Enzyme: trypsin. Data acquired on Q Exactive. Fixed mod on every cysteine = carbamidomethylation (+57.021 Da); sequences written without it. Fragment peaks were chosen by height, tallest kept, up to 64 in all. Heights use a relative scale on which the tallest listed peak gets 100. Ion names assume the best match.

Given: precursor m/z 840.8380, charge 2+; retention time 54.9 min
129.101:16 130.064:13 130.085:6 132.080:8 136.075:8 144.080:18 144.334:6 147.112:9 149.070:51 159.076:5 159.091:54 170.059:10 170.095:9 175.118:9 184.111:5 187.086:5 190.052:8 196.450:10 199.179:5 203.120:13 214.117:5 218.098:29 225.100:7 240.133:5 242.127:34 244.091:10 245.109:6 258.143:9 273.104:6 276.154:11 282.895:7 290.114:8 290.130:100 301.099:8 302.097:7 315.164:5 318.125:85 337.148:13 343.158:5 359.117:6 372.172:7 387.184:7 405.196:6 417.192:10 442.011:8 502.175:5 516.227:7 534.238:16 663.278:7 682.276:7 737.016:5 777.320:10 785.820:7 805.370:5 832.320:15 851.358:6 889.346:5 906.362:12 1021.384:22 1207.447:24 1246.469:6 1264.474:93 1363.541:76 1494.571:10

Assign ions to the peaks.
147.112,y1 +K
276.154,y2 +E
405.196,y3 +E
534.238,y4 +E
663.278,y5 +E
777.320,y6 +N
906.362,y7 +E
1021.384,y8 +D
1207.447,y10 +GE
1264.474,y11 +G
1363.541,y12 +V
682.276,y12++
1494.571,y13 +M
318.125,b2 +WM
417.192,b3 +V
129.101,y1-H2O
130.085,y1-NH3
258.143,y2-H2O
387.184,y3-H2O
516.227,y4-H2O
1246.469,y11-H2O
290.130,a2
832.320,precursor-NH3++
214.117,internal VGG
244.091,internal EN
302.097,internal GED
343.158,internal VGGE
359.117,internal DEN
502.175,internal ENEE
159.091,W immonium

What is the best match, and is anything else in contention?
WMVGGEDENEEEEK
Probability correct: 99%

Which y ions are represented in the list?
y1, y2, y3, y4, y5, y6, y7, y8, y10, y11, y12 and y13.

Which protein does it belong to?
LLGL scribble cell polarity complex component 2 (LLGL2, A0A671VEE8), residues 254 to 267.